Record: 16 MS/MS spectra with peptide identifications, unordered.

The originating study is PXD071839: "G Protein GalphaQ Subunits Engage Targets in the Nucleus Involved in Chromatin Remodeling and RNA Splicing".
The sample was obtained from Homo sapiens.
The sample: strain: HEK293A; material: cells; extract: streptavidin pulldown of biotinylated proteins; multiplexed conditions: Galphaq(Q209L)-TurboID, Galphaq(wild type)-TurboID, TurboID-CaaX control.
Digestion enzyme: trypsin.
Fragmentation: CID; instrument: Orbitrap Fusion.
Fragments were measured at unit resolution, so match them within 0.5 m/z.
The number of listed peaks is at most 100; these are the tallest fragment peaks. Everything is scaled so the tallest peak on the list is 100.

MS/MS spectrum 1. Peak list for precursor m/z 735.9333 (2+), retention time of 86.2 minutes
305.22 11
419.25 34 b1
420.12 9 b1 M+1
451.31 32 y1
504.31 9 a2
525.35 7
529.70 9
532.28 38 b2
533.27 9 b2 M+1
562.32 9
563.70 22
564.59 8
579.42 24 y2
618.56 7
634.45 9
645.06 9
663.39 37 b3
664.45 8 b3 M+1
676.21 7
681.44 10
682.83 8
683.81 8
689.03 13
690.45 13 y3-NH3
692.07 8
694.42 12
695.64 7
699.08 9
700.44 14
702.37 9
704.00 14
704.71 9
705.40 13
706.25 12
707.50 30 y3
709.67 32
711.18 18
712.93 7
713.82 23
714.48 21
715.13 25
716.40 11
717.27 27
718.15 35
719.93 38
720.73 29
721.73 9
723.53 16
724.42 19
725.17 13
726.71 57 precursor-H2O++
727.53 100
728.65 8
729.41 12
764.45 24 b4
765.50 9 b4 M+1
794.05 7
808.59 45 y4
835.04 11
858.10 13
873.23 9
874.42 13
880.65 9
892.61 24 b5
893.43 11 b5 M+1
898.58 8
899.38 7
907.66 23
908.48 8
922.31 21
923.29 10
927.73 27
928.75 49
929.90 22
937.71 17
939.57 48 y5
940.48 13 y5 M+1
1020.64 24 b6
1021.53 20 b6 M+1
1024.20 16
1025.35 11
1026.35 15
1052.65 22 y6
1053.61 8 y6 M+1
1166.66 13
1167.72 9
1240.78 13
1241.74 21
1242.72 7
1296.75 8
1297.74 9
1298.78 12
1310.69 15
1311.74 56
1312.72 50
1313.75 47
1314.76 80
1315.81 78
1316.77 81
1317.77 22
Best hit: (tmtpro)-NIMTQQK(tmtpro), 99%
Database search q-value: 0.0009
Protein: Protein ITPRID2 (ITPRID2, P28290)
Protein's organism: Homo sapiens

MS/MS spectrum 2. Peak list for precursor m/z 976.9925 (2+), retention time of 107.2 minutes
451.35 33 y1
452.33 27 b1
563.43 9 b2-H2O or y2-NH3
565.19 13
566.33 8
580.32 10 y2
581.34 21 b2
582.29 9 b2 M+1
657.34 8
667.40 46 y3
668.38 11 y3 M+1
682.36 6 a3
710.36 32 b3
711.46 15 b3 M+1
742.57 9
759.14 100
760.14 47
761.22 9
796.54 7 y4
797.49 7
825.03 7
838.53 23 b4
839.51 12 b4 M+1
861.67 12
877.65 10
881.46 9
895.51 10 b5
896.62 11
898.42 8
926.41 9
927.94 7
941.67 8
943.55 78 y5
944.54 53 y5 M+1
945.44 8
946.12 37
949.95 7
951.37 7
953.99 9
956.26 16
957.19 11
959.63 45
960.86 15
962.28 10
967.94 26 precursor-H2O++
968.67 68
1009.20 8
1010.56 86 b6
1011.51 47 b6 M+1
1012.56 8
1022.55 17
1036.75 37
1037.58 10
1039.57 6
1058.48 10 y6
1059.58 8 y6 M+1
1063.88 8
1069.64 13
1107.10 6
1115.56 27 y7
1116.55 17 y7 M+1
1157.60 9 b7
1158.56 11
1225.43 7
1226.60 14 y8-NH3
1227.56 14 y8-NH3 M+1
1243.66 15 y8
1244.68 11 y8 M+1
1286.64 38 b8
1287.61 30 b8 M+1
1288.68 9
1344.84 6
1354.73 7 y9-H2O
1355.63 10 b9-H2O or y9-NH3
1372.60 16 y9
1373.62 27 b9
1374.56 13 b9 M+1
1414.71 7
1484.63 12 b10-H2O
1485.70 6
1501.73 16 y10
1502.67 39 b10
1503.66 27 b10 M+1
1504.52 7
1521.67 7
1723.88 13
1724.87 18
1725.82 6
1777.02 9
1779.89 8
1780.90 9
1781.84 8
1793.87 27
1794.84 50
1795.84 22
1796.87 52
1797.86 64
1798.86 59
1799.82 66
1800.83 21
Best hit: (tmtpro)-FEEQGDFESEK(tmtpro), 99%
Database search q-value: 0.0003
Protein: Oxysterol-binding protein-related protein 8 (OSBPL8, Q9BZF1)
Protein's organism: Homo sapiens

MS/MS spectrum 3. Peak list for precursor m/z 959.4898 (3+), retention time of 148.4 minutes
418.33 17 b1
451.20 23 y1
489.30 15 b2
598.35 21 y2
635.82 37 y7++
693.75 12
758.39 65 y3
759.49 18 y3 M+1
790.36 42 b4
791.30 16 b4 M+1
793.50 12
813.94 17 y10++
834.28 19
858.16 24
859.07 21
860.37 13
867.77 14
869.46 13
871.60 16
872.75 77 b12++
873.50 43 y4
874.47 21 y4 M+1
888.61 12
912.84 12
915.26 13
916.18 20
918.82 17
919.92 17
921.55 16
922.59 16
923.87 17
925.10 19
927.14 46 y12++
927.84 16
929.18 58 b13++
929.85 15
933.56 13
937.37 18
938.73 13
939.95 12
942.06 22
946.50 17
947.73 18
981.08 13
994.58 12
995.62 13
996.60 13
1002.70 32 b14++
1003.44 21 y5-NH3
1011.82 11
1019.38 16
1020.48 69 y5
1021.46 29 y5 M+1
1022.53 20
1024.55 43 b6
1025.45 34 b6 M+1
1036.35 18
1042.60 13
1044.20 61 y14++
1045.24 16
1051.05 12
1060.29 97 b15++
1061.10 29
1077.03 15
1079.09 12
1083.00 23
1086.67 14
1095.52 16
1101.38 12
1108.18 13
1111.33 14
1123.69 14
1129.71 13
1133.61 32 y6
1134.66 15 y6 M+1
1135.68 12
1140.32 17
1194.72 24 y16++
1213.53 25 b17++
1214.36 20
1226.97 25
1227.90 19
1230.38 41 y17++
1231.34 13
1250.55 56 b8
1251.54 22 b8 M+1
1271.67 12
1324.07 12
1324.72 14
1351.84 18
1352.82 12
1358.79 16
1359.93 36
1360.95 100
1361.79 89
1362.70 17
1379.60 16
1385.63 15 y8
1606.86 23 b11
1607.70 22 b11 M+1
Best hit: (tmtpro)-LAWDFSPEQLDHLFDC(cam)FK(tmtpro), 99%
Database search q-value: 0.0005
Protein: Ubiquitin carboxyl-terminal hydrolase 9X (USP9X, Q93008)
Protein's organism: Homo sapiens

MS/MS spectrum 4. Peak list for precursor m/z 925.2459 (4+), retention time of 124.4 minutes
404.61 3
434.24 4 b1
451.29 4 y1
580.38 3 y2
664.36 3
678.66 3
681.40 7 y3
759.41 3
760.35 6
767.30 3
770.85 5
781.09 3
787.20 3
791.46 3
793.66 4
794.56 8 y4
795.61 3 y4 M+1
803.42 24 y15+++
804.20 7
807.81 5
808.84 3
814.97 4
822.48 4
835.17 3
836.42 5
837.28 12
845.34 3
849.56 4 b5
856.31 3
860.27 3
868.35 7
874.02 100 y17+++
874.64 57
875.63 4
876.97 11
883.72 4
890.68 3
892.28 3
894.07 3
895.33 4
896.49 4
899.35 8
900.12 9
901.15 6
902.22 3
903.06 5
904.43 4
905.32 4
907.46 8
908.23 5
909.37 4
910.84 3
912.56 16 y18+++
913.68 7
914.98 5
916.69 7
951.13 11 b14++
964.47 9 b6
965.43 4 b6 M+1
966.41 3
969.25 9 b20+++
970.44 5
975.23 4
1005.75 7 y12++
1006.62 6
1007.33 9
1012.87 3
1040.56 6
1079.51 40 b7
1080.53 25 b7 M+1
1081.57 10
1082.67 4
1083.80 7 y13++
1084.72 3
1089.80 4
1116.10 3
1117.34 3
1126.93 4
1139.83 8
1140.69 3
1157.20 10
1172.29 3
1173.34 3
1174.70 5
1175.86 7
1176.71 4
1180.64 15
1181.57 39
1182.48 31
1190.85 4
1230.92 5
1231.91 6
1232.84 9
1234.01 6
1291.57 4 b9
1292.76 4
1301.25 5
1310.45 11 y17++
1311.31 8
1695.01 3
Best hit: (tmtpro)-EVMNADDPDLQRPDEEAIK(tmtpro)EITEK(tmtpro), 99%
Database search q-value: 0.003
Protein: SNW domain-containing protein 1 (SNW1, Q13573)
Protein's organism: Homo sapiens

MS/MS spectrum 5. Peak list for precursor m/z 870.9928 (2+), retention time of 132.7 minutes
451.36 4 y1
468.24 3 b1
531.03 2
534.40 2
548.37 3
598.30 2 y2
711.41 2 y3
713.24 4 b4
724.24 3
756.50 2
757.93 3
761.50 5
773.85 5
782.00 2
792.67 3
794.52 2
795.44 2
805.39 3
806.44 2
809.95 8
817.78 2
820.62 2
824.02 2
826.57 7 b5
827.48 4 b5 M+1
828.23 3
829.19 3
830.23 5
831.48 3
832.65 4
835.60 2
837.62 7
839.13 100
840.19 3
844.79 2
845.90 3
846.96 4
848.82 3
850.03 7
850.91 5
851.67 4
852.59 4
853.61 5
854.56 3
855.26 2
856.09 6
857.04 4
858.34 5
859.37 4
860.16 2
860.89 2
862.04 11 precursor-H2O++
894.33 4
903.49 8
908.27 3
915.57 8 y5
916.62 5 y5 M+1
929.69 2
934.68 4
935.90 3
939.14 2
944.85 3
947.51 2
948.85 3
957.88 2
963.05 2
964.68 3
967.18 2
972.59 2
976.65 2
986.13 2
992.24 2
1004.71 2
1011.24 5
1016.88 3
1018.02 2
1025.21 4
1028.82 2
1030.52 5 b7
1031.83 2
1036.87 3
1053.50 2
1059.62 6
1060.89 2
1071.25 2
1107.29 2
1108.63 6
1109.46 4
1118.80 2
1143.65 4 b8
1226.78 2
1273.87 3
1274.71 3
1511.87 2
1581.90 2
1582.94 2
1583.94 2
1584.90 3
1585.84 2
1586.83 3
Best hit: (tmtpro)-YSSAIGFLM(ox)K(tmtpro), 90%
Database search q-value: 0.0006
Protein: Cell surface hyaluronidase CEMIP2 (CEMIP2, Q9UHN6)
Protein's organism: Homo sapiens

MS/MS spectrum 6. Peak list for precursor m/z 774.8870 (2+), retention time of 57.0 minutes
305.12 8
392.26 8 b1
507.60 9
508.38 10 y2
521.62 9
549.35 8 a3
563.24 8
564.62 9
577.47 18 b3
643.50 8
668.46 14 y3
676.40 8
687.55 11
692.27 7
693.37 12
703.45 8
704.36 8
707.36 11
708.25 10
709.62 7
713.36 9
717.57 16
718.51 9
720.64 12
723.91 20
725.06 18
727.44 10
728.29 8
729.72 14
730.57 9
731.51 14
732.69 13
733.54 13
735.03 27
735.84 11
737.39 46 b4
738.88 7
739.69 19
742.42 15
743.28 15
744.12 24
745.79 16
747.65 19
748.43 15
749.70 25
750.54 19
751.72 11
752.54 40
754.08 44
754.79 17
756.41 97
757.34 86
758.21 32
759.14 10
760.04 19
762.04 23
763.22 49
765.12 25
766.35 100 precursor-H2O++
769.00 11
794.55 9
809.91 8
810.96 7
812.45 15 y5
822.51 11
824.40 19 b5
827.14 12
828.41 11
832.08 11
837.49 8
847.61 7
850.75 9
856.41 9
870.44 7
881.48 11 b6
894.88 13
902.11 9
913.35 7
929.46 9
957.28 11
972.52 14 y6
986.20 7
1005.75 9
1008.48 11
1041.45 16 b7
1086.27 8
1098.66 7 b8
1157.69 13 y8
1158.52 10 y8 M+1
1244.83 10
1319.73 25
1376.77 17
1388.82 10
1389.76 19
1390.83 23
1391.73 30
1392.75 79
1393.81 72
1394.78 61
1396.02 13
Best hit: (tmtpro)-SGQC(cam)SGC(cam)GK(tmtpro), 90%
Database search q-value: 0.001
Protein: Mitochondrial ribonuclease P catalytic subunit (PRORP, O15091)
Protein's organism: Homo sapiens

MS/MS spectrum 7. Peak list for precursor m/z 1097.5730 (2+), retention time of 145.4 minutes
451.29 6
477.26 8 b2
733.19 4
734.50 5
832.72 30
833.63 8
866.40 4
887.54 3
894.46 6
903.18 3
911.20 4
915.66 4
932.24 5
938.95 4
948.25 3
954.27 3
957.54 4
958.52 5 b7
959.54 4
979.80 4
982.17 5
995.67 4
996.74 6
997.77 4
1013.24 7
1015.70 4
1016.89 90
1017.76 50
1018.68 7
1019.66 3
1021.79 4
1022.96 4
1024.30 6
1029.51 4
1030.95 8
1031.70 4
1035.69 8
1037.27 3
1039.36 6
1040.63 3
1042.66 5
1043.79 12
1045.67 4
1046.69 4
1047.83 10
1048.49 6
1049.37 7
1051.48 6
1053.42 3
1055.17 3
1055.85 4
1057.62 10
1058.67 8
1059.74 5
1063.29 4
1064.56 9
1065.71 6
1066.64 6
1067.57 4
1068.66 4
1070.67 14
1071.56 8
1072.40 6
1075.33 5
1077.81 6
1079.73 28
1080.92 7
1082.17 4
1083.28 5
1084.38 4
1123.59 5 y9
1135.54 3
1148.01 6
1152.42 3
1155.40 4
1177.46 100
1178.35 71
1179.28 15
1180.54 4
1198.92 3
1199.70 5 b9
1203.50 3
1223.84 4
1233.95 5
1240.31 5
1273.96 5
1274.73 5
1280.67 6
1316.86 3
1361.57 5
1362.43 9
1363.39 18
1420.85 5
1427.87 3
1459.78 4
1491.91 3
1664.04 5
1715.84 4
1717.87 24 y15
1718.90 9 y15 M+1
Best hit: (tmtpro)-GDPEAALIQYLTNEEAR, 90%
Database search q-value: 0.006
Protein: RNA-binding protein 27 (RBM27, Q9P2N5)
Protein's organism: Homo sapiens

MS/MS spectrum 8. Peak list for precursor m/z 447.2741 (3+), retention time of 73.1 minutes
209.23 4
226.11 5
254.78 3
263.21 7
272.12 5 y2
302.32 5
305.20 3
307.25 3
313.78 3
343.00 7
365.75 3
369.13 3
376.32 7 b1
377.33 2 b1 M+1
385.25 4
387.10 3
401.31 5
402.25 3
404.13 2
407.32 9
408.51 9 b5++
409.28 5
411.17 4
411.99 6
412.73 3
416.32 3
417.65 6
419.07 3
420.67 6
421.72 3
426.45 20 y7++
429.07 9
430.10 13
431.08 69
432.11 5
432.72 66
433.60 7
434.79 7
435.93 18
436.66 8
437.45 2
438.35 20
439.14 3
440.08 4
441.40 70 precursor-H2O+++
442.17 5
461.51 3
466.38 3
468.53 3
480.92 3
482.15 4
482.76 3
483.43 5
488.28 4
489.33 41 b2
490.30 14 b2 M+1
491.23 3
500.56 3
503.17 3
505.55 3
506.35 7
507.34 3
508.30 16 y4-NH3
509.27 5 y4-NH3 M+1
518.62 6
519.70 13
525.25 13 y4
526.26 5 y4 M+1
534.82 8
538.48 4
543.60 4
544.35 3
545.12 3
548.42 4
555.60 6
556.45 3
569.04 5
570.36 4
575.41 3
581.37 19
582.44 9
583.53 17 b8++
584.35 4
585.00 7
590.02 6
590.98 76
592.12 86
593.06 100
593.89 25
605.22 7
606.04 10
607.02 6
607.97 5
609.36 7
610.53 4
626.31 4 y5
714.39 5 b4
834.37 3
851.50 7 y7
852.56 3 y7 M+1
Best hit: (tmtpro)-ALPQTPRPR, 99%
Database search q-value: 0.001
Protein: Serine/arginine repetitive matrix protein 2 (SRRM2, Q9UQ35)
Protein's organism: Homo sapiens

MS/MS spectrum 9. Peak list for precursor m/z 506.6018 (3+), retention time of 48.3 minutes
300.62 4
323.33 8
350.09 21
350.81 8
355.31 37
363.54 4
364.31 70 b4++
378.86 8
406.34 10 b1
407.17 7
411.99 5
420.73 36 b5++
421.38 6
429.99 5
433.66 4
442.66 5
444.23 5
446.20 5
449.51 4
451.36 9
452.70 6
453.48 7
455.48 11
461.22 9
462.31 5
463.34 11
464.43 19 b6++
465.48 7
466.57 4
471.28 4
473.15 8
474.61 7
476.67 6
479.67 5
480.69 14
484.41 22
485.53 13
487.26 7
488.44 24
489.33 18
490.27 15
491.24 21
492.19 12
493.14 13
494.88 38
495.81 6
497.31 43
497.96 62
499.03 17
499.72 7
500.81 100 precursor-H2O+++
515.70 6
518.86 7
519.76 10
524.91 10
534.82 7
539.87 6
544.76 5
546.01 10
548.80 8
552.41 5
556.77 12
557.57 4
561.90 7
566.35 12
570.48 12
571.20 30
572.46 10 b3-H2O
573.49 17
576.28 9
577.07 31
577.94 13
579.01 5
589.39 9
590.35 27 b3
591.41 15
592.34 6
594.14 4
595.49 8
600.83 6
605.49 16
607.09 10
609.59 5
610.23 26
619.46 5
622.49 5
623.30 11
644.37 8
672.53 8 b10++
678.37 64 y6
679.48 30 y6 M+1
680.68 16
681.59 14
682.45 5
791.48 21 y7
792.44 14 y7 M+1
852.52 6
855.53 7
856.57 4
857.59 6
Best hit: (tmtpro)-TPSHLSSNSQR, 90%
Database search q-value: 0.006
Protein: Centromere protein F (CENPF, P49454)
Protein's organism: Homo sapiens

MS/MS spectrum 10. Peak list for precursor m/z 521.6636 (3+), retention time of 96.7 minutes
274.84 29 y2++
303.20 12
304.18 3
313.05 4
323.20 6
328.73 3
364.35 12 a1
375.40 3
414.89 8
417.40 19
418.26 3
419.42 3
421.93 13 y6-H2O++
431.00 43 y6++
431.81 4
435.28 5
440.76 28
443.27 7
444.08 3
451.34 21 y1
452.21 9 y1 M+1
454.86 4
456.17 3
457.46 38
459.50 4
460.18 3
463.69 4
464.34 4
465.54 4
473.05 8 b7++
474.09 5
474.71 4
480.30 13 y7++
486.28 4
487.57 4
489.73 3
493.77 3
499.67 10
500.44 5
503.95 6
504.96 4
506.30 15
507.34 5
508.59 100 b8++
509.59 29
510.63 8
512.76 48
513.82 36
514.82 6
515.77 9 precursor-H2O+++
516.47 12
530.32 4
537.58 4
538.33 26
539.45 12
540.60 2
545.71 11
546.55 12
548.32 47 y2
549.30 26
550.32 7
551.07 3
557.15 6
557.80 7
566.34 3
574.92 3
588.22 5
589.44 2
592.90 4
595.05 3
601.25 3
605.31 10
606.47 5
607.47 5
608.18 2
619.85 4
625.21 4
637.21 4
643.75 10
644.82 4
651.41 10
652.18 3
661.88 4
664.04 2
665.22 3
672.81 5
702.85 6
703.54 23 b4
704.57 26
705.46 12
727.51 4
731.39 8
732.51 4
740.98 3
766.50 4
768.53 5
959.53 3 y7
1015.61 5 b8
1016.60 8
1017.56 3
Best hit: (tmtpro)-SVIVPSGAPK(tmtpro), 95%
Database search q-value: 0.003
Protein: Eukaryotic peptide chain release factor GTP-binding subunit ERF3B (GSPT2, Q8IYD1)
Protein's organism: Homo sapiens

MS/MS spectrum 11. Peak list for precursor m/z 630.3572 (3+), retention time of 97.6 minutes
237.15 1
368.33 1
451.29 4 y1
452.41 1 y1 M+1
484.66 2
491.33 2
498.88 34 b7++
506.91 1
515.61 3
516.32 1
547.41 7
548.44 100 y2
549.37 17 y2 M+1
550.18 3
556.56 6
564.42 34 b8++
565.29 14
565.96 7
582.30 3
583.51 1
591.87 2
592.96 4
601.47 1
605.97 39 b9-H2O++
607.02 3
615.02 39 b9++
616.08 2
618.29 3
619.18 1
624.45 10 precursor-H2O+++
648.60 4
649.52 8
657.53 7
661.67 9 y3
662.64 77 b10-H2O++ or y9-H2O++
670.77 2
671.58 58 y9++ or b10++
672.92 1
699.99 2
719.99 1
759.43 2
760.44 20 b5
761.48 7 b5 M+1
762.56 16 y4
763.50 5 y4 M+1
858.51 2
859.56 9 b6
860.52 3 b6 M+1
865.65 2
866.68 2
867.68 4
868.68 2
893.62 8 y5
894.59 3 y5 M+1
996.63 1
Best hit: (tmtpro)-GEGPDVHMTLPK(tmtpro), 99%
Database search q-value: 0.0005
Protein: Neuroblast differentiation-associated protein AHNAK (AHNAK, Q09666)
Protein's organism: Homo sapiens

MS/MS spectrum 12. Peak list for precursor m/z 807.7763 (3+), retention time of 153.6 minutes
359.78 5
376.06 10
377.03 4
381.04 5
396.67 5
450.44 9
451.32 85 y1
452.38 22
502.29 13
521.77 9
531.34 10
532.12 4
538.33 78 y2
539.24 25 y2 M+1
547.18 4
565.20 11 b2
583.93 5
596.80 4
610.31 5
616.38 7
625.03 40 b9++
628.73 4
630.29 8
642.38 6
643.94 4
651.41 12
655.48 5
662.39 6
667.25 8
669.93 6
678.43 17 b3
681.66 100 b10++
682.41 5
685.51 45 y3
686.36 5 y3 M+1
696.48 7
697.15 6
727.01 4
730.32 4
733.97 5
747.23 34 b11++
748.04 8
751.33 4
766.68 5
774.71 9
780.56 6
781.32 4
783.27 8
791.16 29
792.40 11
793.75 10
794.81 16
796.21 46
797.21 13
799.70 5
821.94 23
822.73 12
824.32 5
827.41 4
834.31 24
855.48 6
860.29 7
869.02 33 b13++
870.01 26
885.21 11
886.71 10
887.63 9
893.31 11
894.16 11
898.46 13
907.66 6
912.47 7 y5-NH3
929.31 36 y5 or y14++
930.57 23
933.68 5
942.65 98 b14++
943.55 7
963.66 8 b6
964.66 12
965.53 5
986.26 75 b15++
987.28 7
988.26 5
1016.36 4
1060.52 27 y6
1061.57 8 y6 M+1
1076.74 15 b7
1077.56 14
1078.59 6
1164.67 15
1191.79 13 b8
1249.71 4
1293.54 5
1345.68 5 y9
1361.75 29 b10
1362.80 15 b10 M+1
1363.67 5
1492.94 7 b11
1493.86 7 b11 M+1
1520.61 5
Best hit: (tmtpro)-FLILGDIDGLMDEFSK(tmtpro), 99%
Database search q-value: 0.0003
Protein: Nuclear pore complex protein Nup107 (NUP107, P57740)
Protein's organism: Homo sapiens

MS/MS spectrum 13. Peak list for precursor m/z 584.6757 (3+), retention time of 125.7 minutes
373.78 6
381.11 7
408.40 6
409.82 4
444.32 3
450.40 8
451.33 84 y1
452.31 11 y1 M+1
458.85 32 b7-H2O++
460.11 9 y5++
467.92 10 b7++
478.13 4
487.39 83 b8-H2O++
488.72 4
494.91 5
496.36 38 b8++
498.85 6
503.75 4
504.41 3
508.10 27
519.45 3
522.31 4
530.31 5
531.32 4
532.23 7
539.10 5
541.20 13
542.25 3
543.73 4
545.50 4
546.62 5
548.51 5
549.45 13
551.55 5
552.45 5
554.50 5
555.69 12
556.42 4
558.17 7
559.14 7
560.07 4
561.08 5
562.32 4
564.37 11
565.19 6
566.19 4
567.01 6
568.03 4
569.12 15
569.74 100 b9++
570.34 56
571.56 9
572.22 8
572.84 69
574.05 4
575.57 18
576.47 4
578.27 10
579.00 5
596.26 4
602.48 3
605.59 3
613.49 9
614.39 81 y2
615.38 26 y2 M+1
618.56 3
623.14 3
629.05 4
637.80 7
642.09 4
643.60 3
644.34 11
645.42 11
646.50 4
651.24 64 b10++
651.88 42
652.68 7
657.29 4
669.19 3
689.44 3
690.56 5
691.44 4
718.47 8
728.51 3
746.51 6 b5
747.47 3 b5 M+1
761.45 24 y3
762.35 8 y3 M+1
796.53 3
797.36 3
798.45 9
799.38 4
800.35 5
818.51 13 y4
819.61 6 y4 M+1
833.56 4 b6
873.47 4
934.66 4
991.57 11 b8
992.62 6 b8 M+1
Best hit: (tmtpro)-GGILTSTGFYK(tmtpro), 99%
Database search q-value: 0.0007
Protein: AT-rich interactive domain-containing protein 2 (ARID2, Q68CP9)
Protein's organism: Homo sapiens

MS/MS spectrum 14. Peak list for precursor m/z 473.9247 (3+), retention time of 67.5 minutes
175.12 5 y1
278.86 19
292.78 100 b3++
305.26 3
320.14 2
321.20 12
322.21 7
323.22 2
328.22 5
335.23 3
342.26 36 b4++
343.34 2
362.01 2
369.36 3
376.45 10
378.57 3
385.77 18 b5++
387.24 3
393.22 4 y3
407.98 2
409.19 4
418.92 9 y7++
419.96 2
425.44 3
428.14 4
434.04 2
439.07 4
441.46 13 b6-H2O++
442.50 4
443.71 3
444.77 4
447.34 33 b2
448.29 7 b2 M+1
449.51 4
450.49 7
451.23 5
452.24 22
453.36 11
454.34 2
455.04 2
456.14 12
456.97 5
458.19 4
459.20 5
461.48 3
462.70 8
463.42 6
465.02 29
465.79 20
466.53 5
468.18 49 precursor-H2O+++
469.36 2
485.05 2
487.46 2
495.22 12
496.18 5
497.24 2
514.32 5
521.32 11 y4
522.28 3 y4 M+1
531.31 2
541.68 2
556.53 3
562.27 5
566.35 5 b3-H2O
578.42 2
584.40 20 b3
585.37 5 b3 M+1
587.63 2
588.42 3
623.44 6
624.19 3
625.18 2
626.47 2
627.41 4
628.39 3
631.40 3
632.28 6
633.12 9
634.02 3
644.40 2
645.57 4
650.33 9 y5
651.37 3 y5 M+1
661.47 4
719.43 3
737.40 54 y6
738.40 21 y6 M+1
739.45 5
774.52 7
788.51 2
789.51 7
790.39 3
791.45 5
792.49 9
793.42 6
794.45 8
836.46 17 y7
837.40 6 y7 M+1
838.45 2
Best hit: (tmtpro)-AAHVSEQFAR, 99%
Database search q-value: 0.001
Protein: Cullin-7 (CUL7, Q14999)
Protein's organism: Homo sapiens

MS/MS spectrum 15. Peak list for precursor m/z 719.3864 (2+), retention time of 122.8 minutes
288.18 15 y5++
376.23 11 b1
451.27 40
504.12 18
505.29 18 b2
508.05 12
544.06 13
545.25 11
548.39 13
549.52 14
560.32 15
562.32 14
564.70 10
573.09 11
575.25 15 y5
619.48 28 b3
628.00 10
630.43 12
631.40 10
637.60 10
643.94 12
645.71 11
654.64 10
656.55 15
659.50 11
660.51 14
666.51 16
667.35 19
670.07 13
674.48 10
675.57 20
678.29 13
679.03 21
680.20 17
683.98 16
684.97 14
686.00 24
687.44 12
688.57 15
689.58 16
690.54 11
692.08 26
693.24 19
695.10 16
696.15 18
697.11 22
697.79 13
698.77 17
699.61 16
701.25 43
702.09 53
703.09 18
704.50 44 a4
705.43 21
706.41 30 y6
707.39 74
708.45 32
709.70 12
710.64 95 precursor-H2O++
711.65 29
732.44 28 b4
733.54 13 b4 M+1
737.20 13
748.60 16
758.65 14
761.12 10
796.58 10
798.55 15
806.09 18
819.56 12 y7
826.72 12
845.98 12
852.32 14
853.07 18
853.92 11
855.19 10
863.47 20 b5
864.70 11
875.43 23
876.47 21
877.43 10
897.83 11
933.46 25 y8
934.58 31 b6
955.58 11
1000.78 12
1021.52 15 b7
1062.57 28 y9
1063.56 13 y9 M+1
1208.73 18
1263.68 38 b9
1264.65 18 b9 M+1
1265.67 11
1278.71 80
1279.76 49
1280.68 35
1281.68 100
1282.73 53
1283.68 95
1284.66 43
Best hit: (tmtpro)-AENIMASLER, 99%
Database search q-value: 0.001
Protein: Dedicator of cytokinesis protein 11 (DOCK11, Q5JSL3)
Protein's organism: Homo sapiens

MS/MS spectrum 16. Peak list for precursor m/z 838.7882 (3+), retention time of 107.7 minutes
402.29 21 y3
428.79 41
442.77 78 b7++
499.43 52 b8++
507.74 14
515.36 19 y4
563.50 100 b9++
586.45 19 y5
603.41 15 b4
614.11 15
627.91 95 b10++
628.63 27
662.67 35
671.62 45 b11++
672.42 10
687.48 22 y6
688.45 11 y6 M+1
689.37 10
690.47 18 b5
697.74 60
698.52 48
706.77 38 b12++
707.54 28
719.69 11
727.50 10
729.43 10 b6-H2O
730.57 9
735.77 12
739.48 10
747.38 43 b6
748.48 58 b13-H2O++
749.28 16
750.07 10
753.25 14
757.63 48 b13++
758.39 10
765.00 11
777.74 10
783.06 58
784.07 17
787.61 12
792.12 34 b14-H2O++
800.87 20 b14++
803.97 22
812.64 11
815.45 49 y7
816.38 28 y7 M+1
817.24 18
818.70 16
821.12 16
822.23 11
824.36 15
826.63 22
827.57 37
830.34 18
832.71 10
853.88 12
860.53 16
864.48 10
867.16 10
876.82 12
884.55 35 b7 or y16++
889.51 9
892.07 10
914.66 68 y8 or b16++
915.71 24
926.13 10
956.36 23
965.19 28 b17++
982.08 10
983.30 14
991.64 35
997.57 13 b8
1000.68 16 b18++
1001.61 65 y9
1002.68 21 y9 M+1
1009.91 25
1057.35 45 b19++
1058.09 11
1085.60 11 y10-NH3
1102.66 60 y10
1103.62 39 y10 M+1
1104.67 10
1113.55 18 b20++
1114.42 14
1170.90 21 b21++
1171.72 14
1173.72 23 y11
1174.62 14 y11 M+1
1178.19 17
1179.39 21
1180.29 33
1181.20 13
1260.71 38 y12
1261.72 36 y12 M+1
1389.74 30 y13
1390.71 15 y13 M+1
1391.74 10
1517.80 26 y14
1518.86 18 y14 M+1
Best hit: (tmtpro)-GAVASGHLQESATSVQTALLNR, 99%
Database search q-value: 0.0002
Protein: Aftiphilin (AFTPH, Q6ULP2)
Protein's organism: Homo sapiens